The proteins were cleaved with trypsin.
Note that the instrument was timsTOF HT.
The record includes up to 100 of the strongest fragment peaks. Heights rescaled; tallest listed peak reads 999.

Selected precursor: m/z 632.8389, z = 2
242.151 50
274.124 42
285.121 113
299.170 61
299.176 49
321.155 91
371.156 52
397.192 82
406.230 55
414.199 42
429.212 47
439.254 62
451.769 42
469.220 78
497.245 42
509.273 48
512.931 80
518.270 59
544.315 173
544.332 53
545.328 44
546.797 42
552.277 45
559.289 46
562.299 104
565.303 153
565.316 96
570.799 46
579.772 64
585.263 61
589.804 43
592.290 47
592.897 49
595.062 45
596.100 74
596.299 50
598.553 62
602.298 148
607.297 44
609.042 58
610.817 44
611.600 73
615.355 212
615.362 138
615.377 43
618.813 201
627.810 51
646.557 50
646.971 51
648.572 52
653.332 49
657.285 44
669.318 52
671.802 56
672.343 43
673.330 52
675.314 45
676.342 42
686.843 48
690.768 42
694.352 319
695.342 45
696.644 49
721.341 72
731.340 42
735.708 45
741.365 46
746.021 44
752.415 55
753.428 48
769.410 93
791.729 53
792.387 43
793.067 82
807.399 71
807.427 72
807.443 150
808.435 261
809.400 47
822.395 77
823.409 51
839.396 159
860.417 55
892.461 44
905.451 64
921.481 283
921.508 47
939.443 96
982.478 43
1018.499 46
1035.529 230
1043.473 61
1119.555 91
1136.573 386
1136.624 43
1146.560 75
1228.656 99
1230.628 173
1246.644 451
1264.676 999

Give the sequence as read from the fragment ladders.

With m/z 632.8389 and charge 2+, the precursor has a neutral mass of 1263.663 Da.

From a start of water plus a proton (19.018), the y ions read from the C-terminal end:
y 565.303: +546.285 = a gap (residues unknown)
y 694.352: +129.049 = E
y 807.443: +113.091 = L/I
y 921.481: +114.038 = N
y 1035.529: +114.048 = N
y 1136.573: +101.044 = T
Gap from the last y ion to MH+: 128.10 = K

That gives KTNNLE[gap 546.285]; these steps do not settle the rest. Read L as L or I.

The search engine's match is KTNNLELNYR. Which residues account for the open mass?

The gap of 546.285 is LNYR, calculated 546.291.
Its calculated mass is 1263.657 Da, and the precursor gives 1263.663.

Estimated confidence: 99%
Fragment assignments:
321.155  y2-NH3
518.270  y8++
565.303  y4
676.342  y5-H2O
694.352  y5
807.443  y6
921.481  y7
1018.499  y8-NH3
1035.529  y8
1119.555  y9-NH3
1136.573  y9
1264.676  parent